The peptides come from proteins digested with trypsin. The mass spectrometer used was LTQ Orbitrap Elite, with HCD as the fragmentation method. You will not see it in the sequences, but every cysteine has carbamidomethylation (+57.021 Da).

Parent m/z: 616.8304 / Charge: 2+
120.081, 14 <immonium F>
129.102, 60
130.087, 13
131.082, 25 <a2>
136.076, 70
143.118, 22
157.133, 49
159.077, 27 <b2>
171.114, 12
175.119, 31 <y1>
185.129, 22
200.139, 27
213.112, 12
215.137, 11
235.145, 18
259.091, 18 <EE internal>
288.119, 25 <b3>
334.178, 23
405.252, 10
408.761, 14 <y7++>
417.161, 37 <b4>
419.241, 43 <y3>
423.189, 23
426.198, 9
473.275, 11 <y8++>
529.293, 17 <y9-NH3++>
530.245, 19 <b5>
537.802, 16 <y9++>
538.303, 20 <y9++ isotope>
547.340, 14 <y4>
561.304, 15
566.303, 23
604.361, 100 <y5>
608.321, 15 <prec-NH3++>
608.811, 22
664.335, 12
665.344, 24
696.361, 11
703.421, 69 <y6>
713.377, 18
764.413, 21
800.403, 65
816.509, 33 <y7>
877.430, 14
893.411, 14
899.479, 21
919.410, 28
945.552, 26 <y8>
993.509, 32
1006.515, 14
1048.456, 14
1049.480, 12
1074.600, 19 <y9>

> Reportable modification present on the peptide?
No modification to report.

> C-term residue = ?
R = arginine.

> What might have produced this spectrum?
SAEELVGKPFR, 90%

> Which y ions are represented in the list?
y1, y3, y4, y5, y6, y7, y8 and y9.